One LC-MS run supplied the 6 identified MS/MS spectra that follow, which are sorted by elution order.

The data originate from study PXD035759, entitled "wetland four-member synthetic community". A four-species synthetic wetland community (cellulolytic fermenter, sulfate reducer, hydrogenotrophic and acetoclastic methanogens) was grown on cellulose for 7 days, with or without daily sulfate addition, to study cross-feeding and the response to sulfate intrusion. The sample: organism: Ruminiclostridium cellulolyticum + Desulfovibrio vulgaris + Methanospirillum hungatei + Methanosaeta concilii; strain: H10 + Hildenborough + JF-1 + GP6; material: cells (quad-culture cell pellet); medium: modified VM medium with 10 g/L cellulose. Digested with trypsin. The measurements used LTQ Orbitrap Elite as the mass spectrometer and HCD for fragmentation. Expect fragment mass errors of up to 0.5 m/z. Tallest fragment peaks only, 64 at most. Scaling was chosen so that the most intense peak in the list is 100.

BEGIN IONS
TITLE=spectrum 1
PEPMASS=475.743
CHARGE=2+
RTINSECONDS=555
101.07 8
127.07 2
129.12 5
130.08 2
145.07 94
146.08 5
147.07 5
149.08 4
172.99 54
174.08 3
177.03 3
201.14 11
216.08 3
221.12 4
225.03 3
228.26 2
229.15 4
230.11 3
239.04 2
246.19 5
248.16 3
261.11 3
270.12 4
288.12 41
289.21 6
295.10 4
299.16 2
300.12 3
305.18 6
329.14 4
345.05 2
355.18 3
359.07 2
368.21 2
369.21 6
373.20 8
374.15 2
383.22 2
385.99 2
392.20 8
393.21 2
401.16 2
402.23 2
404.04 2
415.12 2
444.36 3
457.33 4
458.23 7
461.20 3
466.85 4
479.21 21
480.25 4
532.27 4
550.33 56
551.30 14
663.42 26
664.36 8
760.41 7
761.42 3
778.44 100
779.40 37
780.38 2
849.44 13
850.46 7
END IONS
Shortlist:
#1 TADIASSGTK	99%
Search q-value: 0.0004
Protein's organism: Ruminiclostridium cellulolyticum
Assigned peaks:
ion	m/z
y1	147.07
y2	248.16
y3	305.18
y4	392.20
y5	479.21
y6	550.33
y7	663.42
y8	778.44
y9	849.44
b2	172.99
b3	288.12
b4	401.16
y1-H2O	129.12
y5-H2O	461.20
y6-H2O	532.27
y8-H2O	760.41
b3-H2O	270.12
b4-H2O	383.22
a2	145.07
a4	373.20
y4 iso1	393.21
y5 iso1	480.25
y6 iso1	551.30
y7 iso1	664.36
y8 iso1	779.40
y9 iso1	850.46

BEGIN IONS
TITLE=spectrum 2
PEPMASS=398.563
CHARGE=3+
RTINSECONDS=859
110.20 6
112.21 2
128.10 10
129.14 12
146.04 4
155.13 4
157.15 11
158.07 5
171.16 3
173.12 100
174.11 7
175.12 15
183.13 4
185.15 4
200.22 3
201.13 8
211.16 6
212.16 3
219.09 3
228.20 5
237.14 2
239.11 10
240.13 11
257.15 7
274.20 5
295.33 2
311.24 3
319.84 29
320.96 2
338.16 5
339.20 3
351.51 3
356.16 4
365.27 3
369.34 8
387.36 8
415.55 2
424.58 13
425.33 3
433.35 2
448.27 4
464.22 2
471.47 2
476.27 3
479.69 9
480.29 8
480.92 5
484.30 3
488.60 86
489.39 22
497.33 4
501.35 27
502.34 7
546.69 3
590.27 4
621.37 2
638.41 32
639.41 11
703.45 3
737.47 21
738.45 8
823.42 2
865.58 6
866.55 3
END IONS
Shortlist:
#1 TVQQVHNLVR	99%
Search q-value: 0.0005
Protein's organism: Ruminiclostridium cellulolyticum
Assigned peaks:
ion	m/z
y1	175.12
y2	274.20
y3	387.36
y4	501.35
y5	638.41
y5++	319.84
y6	737.47
y7	865.58
y7++	433.35
y8++	497.33
b2	201.13
y1-H2O	157.15
y2-NH3	257.15
y4-NH3	484.30
b2-H2O	183.13
a2	173.12
y6++ or y3-H2O	369.34
H immonium	110.20
y4 iso1	502.34
y5 iso1	639.41
y6 iso1	738.45
y7 iso1	866.55

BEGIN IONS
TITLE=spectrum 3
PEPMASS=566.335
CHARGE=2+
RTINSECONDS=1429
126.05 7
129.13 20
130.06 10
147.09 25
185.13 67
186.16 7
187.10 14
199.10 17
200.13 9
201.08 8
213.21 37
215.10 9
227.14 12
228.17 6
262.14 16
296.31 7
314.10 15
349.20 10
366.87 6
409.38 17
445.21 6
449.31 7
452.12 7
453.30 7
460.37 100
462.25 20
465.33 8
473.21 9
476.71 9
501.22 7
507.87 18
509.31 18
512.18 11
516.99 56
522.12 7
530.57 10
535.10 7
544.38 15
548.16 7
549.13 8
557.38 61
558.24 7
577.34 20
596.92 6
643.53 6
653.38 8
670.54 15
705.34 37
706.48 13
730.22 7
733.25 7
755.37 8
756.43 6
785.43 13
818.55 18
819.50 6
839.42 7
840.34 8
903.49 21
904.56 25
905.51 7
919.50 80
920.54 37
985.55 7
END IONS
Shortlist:
#1 VLTIKDISDK	99%
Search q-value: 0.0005
Protein's organism: Ruminiclostridium cellulolyticum
Assigned peaks:
ion	m/z
y1	147.09
y2	262.14
y3	349.20
y4	462.25
y5	577.34
y6	705.34
y7	818.55
y8	919.50
y8++	460.37
y9++	516.99
b2	213.21
b3	314.10
b6	670.54
b9	985.55
y1-H2O	129.13
y4-NH3	445.21
b3-H2O	296.31
b6-NH3	653.38
a2	185.13
parent-H2O++	557.38
y6 iso1	706.48
y7 iso1	819.50
y8 iso1	920.54

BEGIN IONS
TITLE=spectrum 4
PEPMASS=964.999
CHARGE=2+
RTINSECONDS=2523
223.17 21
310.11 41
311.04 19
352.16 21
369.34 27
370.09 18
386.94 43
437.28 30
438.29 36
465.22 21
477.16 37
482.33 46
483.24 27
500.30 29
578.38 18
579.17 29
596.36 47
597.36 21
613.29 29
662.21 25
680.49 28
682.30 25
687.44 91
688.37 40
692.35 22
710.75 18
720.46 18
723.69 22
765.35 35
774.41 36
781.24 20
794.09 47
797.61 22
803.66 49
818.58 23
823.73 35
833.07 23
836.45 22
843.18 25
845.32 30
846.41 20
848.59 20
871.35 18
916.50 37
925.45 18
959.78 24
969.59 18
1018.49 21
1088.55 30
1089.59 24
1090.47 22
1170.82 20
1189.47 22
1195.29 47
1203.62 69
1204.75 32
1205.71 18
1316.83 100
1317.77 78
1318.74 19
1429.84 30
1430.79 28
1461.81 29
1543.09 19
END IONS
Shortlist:
#1 GNNTLILDATAASPLSNEK	99%
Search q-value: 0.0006
Protein's organism: Ruminiclostridium cellulolyticum
Assigned peaks:
ion	m/z
y4	477.16
y6	687.44
y7	774.41
y8	845.32
y9	916.50
y11	1088.55
y12	1203.62
y13	1316.83
y14	1429.84
y15	1543.09
b4	386.94
b5	500.30
b6	613.29
b4-H2O	369.34
b4-NH3	370.09
b5-H2O	482.33
b6-NH3	596.36
b6-NH3 iso1	597.36
y6 iso1	688.37
y8 iso1	846.41
y11 iso1	1089.59
y12 iso1	1204.75
y13 iso1	1317.77
y14 iso1	1430.79

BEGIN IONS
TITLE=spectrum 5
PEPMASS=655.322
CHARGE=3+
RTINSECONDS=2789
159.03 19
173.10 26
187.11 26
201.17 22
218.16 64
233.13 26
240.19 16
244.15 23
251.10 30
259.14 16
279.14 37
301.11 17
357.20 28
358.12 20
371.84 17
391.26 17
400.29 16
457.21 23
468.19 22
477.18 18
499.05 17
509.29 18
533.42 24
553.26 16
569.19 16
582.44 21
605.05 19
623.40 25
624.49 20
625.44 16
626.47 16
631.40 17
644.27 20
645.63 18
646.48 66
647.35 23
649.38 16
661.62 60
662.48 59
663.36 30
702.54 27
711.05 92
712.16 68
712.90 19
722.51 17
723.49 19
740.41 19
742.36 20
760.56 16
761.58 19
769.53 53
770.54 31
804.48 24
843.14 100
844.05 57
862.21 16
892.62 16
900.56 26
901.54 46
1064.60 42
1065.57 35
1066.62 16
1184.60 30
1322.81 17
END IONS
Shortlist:
#1 GDANSVVGTVGDNFYHIAK	99%
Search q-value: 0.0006
Protein's organism: Ruminiclostridium cellulolyticum
Assigned peaks:
ion	m/z
y2	218.16
y4	468.19
y5	631.40
y7	892.62
y9	1064.60
y10++	582.44
y12++	661.62
y13++	711.05
b2	173.10
b3	244.15
b10	900.56
y2-NH3	201.17
y14++ or y6-H2O	760.56
parent-H2O+++	649.38
y9 iso1	1065.57

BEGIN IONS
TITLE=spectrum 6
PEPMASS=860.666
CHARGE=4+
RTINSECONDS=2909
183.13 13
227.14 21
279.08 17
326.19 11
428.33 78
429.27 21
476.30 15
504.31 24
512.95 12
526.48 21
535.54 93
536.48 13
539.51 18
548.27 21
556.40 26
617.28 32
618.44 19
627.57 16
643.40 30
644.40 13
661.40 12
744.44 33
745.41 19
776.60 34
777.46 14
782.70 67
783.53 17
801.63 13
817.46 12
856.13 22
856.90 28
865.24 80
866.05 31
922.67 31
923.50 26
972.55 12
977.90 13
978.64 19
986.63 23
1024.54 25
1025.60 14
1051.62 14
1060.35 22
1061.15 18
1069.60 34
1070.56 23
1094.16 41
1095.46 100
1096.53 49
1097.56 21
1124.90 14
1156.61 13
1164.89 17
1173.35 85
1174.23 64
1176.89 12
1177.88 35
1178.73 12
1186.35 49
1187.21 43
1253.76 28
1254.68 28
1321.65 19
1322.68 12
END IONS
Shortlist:
#1 YDANKPATYAPEFQDPSKYPSPLDTSQPVGR	99%
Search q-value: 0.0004
Protein's organism: Ruminiclostridium cellulolyticum
Assigned peaks:
ion	m/z
y4	428.33
y5	556.40
y6	643.40
y7	744.44
y9	972.55
y10	1069.60
y10++	535.54
y11	1156.61
y12	1253.76
y12++	627.57
y16++	865.24
y17++	922.67
y18++	986.63
y19++	1060.35
y20++	1124.90
y21++	1173.35
y21+++	782.70
b2	279.08
b9	1024.54
b9++	512.95
b10	1095.46
b10++	548.27
b12	1321.65
b19++	1094.16
b21++	1186.35
b12++ or a6	661.40
y4 iso1	429.27
y6 iso1	644.40
y7 iso1	745.41
b9 iso1	1025.60
y10 iso1	1070.56
b10 iso1	1096.53
b12 iso1	1322.68